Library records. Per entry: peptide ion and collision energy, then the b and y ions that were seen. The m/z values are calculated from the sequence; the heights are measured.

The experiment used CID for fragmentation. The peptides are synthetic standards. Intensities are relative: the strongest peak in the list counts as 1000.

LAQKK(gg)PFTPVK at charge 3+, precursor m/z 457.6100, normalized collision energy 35
147.113/56 [y1]
185.128/258 [b2]
246.181/11 [y2]
313.187/56 [b3]
342.214/146 [b5 2+]
343.234/56 [y3]
344.705/247 [y6 2+]
390.740/382 [b6 2+]
441.282/112 [b4]
444.282/157 [y4]
465.774/34 [y7 2+]
514.798/67 [b8 2+]
529.821/483 [y8 2+]
563.324/56 [b9 2+]
591.350/67 [y5]
593.851/708 [y9 2+]
612.859/202 [b10 2+]
629.369/1000 [y10 2+]
683.420/56 [b5]
688.403/281 [y6]

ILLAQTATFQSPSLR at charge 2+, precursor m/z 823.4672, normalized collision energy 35
288.203/76 [y2]
340.259/101 [b3]
375.235/76 [y3]
411.297/76 [b4]
417.727/51 [y7 2+]
468.251/63 [y8 2+]
472.288/722 [y4]
503.769/25 [y9 2+]
539.355/152 [b5]
554.293/89 [y10 2+]
559.320/1000 [y5]
618.323/101 [y11 2+]
640.403/139 [b6]
653.841/253 [y12 2+]
687.378/646 [y6]
710.383/506 [y13 2+]
711.440/430 [b7]
766.925/354 [y14 2+]
812.488/519 [b8]
834.447/494 [y7]
935.495/772 [y8]
959.556/253 [b9]
1006.532/506 [y9]
1087.615/544 [b10]
1107.579/557 [y10]
1174.647/443 [b11]
1235.638/316 [y11]
1271.699/38 [b12]
1306.675/101 [y12]
1358.731/51 [b13]
1419.759/51 [y13]
1471.816/165 [b14]

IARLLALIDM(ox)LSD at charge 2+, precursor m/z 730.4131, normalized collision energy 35
221.077/10 [y2]
334.161/60 [y3]
341.230/40 [b3]
376.263/120 [b7 2+]
432.805/30 [b8 2+]
454.314/40 [b4]
481.196/60 [y4]
490.319/30 [b9 2+]
563.836/480 [b10 2+]
567.398/300 [b5]
596.223/510 [y5]
620.378/170 [b11 2+]
638.435/400 [b6]
663.894/570 [b12 2+]
673.871/120 [y12 2+]
709.307/370 [y6]
751.519/410 [b7]
822.391/220 [y7]
864.603/1000 [b8]
893.428/260 [y8]
979.630/130 [b9]
1006.513/60 [y9]
1119.597/40 [y10]
1126.665/170 [b10]
1239.749/80 [b11]

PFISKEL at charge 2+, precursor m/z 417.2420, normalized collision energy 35
132.102/40 [y1]
245.128/540 [b2]
261.145/30 [y2]
287.173/10 [b5 2+]
351.695/250 [b6 2+]
358.213/140 [b3]
389.239/90 [y3]
445.245/50 [b4]
476.271/310 [y4]
573.340/90 [b5]
589.356/1000 [y5]
702.382/60 [b6]
736.424/260 [y6]

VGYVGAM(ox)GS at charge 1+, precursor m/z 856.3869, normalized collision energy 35
310.107/140 [y3]
320.160/70 [b3]
381.144/60 [y4]
419.229/50 [b4]
438.165/370 [y5]
476.250/70 [b5]
537.234/590 [y6]
547.287/450 [b6]
694.323/1000 [b7]
700.297/490 [y7]
751.344/480 [b8]
757.319/200 [y8]

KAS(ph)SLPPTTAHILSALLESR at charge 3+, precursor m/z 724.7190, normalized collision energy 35
262.151/140 [y2]
284.131/10 [b5 2+]
309.184/10 [y5 2+]
332.657/10 [b6 2+]
367.138/10 [b3]
381.183/20 [b7 2+]
388.219/10 [y7 2+]
391.194/80 [y3]
444.761/20 [y8 2+]
454.170/20 [b4]
482.231/20 [b9 2+]
501.303/30 [y9 2+]
504.278/190 [y4]
517.750/20 [b10 2+]
567.254/180 [b5]
569.833/150 [y10 2+]
586.279/600 [b11 2+]
605.351/120 [y11 2+]
617.362/180 [y5]
642.821/300 [b12 2+]
655.875/100 [y12 2+]
664.307/110 [b6]
688.399/290 [y6]
699.363/330 [b13 2+]
706.399/180 [y13 2+]
742.879/30 [b14 2+]
754.925/90 [y14 2+]
761.359/40 [b7]
775.431/550 [y7]
778.398/70 [b15 2+]
803.452/1000 [y15 2+]
834.940/390 [b16 2+]
859.994/140 [y16 2+]
862.407/40 [b8]
888.515/960 [y8]
891.482/150 [b17 2+]
903.510/190 [y17 2+]
956.003/180 [b18 2+]
963.455/30 [b9]
987.009/70 [y18 2+]
999.519/20 [b19 2+]
1001.599/350 [y9]
1022.527/20 [y19 2+]
1034.492/110 [b10]
1138.658/80 [y10]
1171.551/20 [b11]
1209.695/20 [y11]
1310.743/20 [y12]

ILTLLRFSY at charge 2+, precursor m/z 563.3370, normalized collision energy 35
182.081/50 [y1]
227.175/130 [b2]
269.113/50 [y2]
328.223/60 [b3]
416.182/70 [y3]
441.307/110 [b4]
450.253/50 [y7 2+]
472.800/100 [b8 2+]
506.795/10 [y8 2+]
554.391/1000 [b5]
572.283/130 [y4]
685.367/200 [y5]
710.492/90 [b6]
798.451/90 [y6]
857.561/90 [b7]
899.499/490 [y7]
944.593/140 [b8]
1012.583/10 [y8]

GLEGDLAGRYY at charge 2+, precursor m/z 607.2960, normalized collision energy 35
182.081/80 [y1]
300.155/40 [b3]
345.145/300 [y2]
357.177/20 [b4]
371.698/10 [y6 2+]
435.227/140 [b9 2+]
472.204/110 [b5]
501.246/90 [y3]
516.759/600 [b10 2+]
522.243/250 [y9 2+]
558.267/1000 [y4]
578.785/60 [y10 2+]
585.288/400 [b6]
629.304/560 [y5]
656.325/440 [b7]
713.346/60 [b8]
742.388/180 [y6]
857.415/70 [y7]
869.448/600 [b9]
914.437/250 [y8]
1032.511/410 [b10]
1043.479/100 [y9]

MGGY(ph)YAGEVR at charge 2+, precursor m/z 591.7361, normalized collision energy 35
175.119/80 [y1]
189.069/60 [b2]
246.091/70 [b3]
274.187/540 [y2]
403.230/120 [y3]
460.251/1000 [y4]
469.194/50 [y7 2+]
489.120/520 [b4]
497.705/650 [y8 2+]
526.216/960 [y9 2+]
531.289/650 [y5]
652.184/240 [b5]
694.352/770 [y6]
723.221/400 [b6]
780.242/50 [b7]
909.285/400 [b8]
937.382/210 [y7]
994.403/390 [y8]
1008.353/150 [b9]
1051.424/650 [y9]

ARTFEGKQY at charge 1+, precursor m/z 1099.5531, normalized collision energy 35
329.193/20 [b3]
438.235/30 [y3]
476.262/110 [b4]
495.256/60 [y4]
605.304/1000 [b5]
624.299/30 [y5]
662.326/90 [b6]
771.367/30 [y6]
790.421/600 [b7]
872.415/130 [y7]
918.479/430 [b8]
1028.516/30 [y8]

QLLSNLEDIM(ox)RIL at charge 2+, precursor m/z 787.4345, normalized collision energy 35
242.150/30 [b2]
245.186/30 [y2]
355.234/80 [b3]
401.287/140 [y3]
442.266/30 [b4]
453.242/20 [y7 2+]
509.784/20 [y8 2+]
548.323/190 [y4]
556.309/30 [b5]
566.805/50 [y9 2+]
610.321/40 [y10 2+]
661.407/200 [y5]
665.345/720 [b11 2+]
666.863/90 [y11 2+]
669.393/60 [b6]
721.887/1000 [b12 2+]
723.405/70 [y12 2+]
776.433/120 [y6]
798.436/30 [b7]
905.476/320 [y7]
913.463/70 [b8]
1018.560/120 [y8]
1026.547/60 [b9]
1132.603/110 [y9]
1173.582/70 [b10]
1219.635/220 [y10]
1329.683/80 [b11]
1332.719/140 [y11]

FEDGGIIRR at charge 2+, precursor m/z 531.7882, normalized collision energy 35
175.119/70 [y1]
277.118/30 [b2]
307.708/10 [y5 2+]
336.219/1000 [y6 2+]
392.145/20 [b3]
393.733/380 [y7 2+]
444.304/30 [y3]
458.254/20 [y8 2+]
506.188/10 [b5]
671.431/20 [y6]
786.458/10 [y7]
888.457/50 [b8]

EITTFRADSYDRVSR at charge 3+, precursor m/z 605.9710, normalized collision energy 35
259.164/130 [y4 2+]
361.219/20 [y3]
441.725/1000 [y7 2+]
499.239/20 [y8 2+]
517.320/10 [y4]
534.757/20 [y9 2+]
728.347/90 [b12 2+]
748.399/20 [b6]
787.390/40 [y13 2+]
821.397/30 [b14 2+]
934.463/250 [b8]
1299.585/30 [b11]

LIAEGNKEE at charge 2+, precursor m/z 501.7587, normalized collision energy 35
148.060/30 [y1]
227.175/280 [b2]
277.103/10 [y2]
298.213/60 [b3]
388.675/60 [y7 2+]
405.198/30 [y3]
427.255/120 [b4]
428.232/100 [b8 2+]
445.217/30 [y8 2+]
484.277/160 [b5]
519.241/30 [y4]
576.262/230 [y5]
598.320/20 [b6]
705.305/150 [y6]
726.414/50 [b7]
776.342/1000 [y7]
855.457/180 [b8]
889.426/20 [y8]